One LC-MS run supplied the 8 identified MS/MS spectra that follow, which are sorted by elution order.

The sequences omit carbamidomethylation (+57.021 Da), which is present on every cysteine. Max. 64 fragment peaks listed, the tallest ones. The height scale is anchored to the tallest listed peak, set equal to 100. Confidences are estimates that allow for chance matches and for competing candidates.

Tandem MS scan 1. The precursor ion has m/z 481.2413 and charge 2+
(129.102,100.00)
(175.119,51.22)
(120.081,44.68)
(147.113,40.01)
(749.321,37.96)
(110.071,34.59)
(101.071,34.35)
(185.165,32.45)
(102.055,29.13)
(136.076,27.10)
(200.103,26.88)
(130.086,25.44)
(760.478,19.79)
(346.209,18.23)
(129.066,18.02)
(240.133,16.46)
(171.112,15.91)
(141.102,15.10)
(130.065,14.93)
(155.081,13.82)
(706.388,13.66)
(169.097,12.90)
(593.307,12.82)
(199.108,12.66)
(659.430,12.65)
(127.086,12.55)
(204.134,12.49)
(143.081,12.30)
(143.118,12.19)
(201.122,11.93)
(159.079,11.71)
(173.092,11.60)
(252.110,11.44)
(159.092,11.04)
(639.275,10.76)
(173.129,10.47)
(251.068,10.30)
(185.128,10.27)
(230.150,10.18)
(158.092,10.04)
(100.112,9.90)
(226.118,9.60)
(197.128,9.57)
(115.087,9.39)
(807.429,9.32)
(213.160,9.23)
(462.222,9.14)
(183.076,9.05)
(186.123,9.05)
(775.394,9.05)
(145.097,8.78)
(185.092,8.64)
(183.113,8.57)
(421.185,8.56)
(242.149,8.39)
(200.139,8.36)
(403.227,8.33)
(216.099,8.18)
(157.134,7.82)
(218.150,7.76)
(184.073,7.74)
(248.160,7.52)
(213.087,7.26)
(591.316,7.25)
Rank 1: VINVDMDR, probability 85%
Modifications: none | Intensity explained: 14% | Backbone bonds with an ion: 3 of 7 | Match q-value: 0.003 | Taxon: Chlorella vulgaris | Precursor neutral mass: 960.468 Da
Explained peaks: 158.092 [y1-NH3+] | 175.119 [y1+] | 185.165 [a2+] | 213.160 [b2+] | 421.185 [y3+] | 749.321 [y6+]

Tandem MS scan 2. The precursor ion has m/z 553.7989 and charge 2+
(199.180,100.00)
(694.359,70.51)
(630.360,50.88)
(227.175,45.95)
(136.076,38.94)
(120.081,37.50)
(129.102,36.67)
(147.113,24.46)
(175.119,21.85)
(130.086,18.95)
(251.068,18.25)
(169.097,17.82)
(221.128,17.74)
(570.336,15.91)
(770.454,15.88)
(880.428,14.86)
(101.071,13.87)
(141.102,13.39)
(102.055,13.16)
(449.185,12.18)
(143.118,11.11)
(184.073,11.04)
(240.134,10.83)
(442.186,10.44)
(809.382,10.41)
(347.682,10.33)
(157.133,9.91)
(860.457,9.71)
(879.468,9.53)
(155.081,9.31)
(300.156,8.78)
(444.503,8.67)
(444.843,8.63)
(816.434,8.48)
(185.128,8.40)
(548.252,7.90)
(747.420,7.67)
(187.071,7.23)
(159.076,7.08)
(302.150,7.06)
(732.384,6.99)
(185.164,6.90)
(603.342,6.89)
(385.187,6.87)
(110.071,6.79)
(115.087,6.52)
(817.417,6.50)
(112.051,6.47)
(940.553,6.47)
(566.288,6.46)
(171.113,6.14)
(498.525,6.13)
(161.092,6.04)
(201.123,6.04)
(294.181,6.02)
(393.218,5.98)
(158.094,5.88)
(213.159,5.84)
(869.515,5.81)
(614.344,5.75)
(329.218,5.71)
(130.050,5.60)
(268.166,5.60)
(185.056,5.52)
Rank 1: LLADPGFM[Oxidation]VK, probability 99%
Modifications: oxidation on M8 | Intensity explained: 50% | Backbone bonds with an ion: 5 of 9 | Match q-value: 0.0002 | Taxon: Chlorella vulgaris | Precursor neutral mass: 1105.583 Da
Explained peaks: 120.081 [imm. F] | 129.102 [y1-H2O+] | 130.086 [y1-NH3+] | 147.113 [y1+] | 199.180 [a2+] | 227.175 [b2+] | 300.156 [int. LAD] | 302.150 [int. PGF] | 329.218 [y3-CH4SO+] | 347.682 [y6++] | 393.218 [y3+] | 449.185 [int. PGFM[Oxidation]] | 548.252 [int. PGFM[Oxidation]V] | 630.360 [y6-CH4SO+] | 694.359 [y6+] | 809.382 [y7+] | 880.428 [y8+]

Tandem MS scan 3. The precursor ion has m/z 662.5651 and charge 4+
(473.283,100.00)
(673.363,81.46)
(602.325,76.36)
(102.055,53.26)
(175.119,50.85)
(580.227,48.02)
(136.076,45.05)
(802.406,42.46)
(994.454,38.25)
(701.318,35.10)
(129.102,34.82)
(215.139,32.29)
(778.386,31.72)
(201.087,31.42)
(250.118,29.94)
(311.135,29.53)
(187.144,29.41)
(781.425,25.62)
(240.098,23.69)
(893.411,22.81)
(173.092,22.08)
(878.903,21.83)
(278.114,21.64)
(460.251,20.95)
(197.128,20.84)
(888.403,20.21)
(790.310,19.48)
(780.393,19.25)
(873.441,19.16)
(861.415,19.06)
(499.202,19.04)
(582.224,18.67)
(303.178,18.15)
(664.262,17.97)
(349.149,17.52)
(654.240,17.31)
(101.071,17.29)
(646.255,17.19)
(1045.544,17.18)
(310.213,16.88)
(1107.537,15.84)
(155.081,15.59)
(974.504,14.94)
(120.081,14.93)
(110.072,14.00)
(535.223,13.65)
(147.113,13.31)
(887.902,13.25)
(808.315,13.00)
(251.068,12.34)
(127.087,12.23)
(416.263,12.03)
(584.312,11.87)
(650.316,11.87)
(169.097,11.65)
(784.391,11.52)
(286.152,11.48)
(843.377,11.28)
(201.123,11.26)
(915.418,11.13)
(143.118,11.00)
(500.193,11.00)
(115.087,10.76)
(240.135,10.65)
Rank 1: EPHDGQSGPYEKPPPSAAEAEGLQR, probability 90%
Modifications: none | Intensity explained: 53% | Backbone bonds with an ion: 11 of 24 | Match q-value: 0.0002 | Taxon: Chlorella vulgaris | Precursor neutral mass: 2646.231 Da
Explained peaks: 101.071 [imm. Q] | 102.055 [a1+] | 110.072 [imm. H] | 127.087 [int. GP-CO] | 136.076 [imm. Y] | 155.081 [int. GP] | 173.092 [int. AE-CO] | 175.119 [y1+] | 201.087 [int. AE] | 240.098 [b4++] | 286.152 [y2-NH3+] | 303.178 [y2+] | 416.263 [y3+] | 473.283 [y4+] | 535.223 [int. PHDGQ] | 584.312 [y5-H2O+] | 602.325 [y5+] | 646.255 [b6-H2O+] | 664.262 [b6+] | 673.363 [y6+] | 784.391 [y7-H2O+] | 790.310 [b8-H2O+] | 802.406 [y7+] | 808.315 [b8+] | 843.377 [b16-H2O++] | 873.441 [y8+] | 878.903 [b17-H2O++] | 887.902 [b17++] | 888.403 [b17++ M+1]

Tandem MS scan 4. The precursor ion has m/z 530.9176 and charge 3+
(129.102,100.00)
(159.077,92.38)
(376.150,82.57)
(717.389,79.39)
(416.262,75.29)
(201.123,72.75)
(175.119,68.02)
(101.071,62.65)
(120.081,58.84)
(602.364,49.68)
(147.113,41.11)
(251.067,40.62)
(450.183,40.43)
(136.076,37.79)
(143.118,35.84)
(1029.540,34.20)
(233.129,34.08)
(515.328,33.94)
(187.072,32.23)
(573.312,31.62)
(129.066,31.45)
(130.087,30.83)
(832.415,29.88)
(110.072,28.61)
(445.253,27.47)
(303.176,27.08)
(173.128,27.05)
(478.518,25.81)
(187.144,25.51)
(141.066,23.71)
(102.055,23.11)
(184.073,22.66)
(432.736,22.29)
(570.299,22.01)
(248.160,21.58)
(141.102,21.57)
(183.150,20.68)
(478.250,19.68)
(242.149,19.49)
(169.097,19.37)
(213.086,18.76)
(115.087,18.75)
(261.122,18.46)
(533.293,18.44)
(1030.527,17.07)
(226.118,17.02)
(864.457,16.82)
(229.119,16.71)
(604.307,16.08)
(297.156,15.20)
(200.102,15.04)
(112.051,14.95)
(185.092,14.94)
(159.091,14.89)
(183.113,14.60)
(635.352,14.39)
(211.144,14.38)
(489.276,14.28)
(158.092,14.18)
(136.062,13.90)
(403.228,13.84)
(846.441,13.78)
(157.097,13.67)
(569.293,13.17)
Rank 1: DAPYDPSQDSVLQR, probability 99%
Modifications: none | Intensity explained: 35% | Backbone bonds with an ion: 8 of 13 | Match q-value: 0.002 | Taxon: Chlorella vulgaris | Precursor neutral mass: 1589.731 Da
Explained peaks: 101.071 [imm. Q] | 136.076 [imm. Y] | 158.092 [y1-NH3+] | 159.077 [a2+] | 175.119 [y1+] | 187.072 [b2+] | 303.176 [y2+] | 376.150 [int. PYD] | 416.262 [y3+] | 515.328 [y4+] | 602.364 [y5+] | 717.389 [y6+] | 1029.540 [y9+]

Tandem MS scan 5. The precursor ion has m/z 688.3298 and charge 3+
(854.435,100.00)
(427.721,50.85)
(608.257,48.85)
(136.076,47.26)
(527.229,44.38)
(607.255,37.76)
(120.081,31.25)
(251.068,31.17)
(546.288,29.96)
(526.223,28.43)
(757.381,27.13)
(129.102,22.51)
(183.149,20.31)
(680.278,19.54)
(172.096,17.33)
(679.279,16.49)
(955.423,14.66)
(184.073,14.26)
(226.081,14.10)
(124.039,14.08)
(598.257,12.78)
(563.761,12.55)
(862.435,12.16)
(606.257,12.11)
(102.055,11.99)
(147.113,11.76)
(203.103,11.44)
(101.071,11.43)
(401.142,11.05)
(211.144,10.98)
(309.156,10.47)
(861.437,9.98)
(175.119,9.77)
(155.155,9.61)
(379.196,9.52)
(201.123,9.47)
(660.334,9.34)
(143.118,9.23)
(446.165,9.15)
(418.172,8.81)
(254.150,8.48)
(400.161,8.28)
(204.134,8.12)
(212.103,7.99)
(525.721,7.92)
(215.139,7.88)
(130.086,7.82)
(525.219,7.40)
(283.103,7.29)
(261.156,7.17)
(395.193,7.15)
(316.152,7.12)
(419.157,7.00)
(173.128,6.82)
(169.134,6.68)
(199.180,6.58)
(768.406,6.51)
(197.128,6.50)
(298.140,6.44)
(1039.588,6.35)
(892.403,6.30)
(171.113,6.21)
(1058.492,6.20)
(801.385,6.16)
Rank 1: ENGYLDSLLGM[Oxidation]PPNPSTGGK, probability 90%
Modifications: oxidation on M11 | Intensity explained: 40% | Backbone bonds with an ion: 9 of 19 | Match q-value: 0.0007 | Taxon: Chlorella vulgaris | Precursor neutral mass: 2061.968 Da
Explained peaks: 102.055 [a1+] | 129.102 [y1-H2O+] | 130.086 [y1-NH3+] | 136.076 [imm. Y] | 147.113 [y1+] | 204.134 [y2+] | 226.081 [b2-H2O+] | 261.156 [y3+] | 283.103 [b3-H2O+] | 298.140 [int. LDS-H2O] | 309.156 [int. PPN] | 316.152 [int. LDS] | 379.196 [y8++] | 427.721 [y9++] | 446.165 [b4-H2O+] | 546.288 [y6+] | 660.334 [y7+] | 757.381 [y8+] | 854.435 [y9+] | 892.403 [b8+] | 1058.492 [y11+]

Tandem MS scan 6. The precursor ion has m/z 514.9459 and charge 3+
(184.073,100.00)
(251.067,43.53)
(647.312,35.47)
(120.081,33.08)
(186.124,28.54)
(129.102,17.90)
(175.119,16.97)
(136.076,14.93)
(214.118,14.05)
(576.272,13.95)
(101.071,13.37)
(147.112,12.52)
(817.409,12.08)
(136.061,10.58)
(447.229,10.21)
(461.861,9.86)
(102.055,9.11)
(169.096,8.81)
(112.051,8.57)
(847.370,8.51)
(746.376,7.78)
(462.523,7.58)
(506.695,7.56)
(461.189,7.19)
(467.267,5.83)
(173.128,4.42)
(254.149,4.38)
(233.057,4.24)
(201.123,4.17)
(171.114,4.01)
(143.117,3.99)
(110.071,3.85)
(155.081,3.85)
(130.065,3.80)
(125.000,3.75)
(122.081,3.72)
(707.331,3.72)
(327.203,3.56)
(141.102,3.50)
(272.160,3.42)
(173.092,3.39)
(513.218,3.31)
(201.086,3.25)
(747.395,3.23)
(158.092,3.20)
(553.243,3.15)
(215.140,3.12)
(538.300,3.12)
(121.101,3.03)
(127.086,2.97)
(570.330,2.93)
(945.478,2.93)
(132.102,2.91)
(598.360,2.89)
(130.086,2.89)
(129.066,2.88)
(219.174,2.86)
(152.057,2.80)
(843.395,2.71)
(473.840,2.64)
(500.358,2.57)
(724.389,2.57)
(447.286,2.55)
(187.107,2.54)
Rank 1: NVLSAIQAVAEASNR, probability 99%
Modifications: none | Intensity explained: 32% | Backbone bonds with an ion: 9 of 14 | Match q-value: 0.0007 | Taxon: Chlorella vulgaris | Precursor neutral mass: 1541.816 Da
Explained peaks: 101.071 [imm. Q] | 102.055 [imm. E] | 158.092 [y1-NH3+] | 175.119 [y1+] | 186.124 [a2+] | 214.118 [b2+] | 254.149 [int. LSA-H2O] | 272.160 [int. LSA] | 327.203 [b3+] | 447.229 [y4+] | 467.267 [b5-H2O+] | 576.272 [y5+] | 598.360 [b6+] | 647.312 [y6+] | 746.376 [y7+] | 817.409 [y8+] | 945.478 [y9+]

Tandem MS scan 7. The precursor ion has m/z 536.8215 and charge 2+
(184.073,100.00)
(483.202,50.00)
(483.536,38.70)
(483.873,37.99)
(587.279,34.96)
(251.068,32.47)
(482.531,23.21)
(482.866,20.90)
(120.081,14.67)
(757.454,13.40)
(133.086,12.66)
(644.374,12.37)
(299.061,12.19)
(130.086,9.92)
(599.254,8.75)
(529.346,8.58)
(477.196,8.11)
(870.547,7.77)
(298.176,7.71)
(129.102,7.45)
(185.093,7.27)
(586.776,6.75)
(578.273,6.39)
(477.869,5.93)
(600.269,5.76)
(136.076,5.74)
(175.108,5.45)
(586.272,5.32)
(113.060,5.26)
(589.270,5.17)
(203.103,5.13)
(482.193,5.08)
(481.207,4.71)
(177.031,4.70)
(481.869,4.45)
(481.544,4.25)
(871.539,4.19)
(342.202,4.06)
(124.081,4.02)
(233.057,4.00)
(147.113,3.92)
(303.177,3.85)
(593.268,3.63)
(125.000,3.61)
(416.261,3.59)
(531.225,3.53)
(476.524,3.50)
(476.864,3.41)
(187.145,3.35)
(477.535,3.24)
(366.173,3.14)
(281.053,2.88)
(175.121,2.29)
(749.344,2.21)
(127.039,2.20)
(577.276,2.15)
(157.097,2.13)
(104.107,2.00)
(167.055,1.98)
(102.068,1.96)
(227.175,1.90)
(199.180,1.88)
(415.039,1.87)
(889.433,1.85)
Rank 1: TTLLDLLAGR, probability 90%
Modifications: none | Intensity explained: 12% | Backbone bonds with an ion: 7 of 9 | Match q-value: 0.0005 | Precursor neutral mass: 1071.628 Da
Explained peaks: 175.108 [a2+] | 175.121 [y1+] | 185.093 [b2-H2O+] | 203.103 [b2+] | 298.176 [b3-H2O+] | 303.177 [y3+] | 416.261 [y4+] | 529.346 [y5+] | 644.374 [y6+] | 757.454 [y7+] | 870.547 [y8+]

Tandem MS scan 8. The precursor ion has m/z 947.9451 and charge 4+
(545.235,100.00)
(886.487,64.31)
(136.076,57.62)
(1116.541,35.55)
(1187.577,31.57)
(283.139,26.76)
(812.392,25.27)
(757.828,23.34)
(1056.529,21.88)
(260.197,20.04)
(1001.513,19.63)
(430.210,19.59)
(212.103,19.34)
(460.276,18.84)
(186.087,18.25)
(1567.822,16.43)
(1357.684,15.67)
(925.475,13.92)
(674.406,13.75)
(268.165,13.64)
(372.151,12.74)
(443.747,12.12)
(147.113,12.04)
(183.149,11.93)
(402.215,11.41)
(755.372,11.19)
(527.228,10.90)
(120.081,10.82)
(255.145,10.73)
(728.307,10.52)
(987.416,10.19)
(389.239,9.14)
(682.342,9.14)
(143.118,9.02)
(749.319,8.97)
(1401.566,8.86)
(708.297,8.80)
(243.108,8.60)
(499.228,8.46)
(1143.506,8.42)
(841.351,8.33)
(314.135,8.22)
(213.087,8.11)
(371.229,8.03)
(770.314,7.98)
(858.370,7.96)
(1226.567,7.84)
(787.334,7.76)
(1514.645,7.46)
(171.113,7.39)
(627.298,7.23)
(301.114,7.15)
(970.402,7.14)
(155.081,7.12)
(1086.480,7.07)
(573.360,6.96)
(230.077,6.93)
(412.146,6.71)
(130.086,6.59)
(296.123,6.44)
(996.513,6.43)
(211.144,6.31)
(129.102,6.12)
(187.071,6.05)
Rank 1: ANGEGPGGFAEGQDNLYPGGAFDPLGLADDPDTLAELK, probability 99%
Modifications: none | Intensity explained: 80% | Backbone bonds with an ion: 21 of 37 | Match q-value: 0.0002 | Taxon: Chlorella vulgaris | Precursor neutral mass: 3787.751 Da
Explained peaks: 120.081 [imm. F] | 129.102 [y1-H2O+] | 130.086 [y1-NH3+] | 136.076 [imm. Y] | 143.118 [int. LG-CO] | 147.113 [y1+] | 155.081 [int. GP] | 171.113 [int. LG] | 183.149 [int. PL-CO] | 186.087 [b2+] | 187.071 [int. GE] | 211.144 [int. PL] | 212.103 [int. GPG] | 213.087 [int. DP] | 230.077 [int. DN] | 243.108 [b3+] | 260.197 [y2+] | 268.165 [int. PLG] | 283.139 [int. PGGA] | 296.123 [int. PDT-H2O] | 301.114 [int. NGE] | 314.135 [int. PDT] | 371.229 [y3-H2O+] | 372.151 [b4+] | 389.239 [y3+] | 412.146 [b5-NH3+] | 430.210 [int. PGGFA] | 443.747 [y8++] | 460.276 [y4+] | 545.235 [int. PGGAFD] | 573.360 [y5+] | 627.298 [int. PDTLAE] | 674.406 [y6+] | 770.314 [b9-NH3+] | 787.334 [b9+] | 841.351 [b10-NH3+] | 858.370 [b10+] | 886.487 [y8+] | 987.416 [b11+] | 1001.513 [y9+] | 1056.529 [y21++] | 1116.541 [y10+] | 1187.577 [y11+] | 1357.684 [y13+] | 1401.566 [b15+] | 1514.645 [b16+] | 1567.822 [y15+]

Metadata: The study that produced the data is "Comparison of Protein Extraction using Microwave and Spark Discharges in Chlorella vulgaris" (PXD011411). Biological source: Chlorella vulgaris. Experimental condition: material: whole cells; treatment: spark discharge; extract: pellet; time: directly processed. Proteins were proteolysed with trypsin. Instrument: Q Exactive; fragmentation: HCD.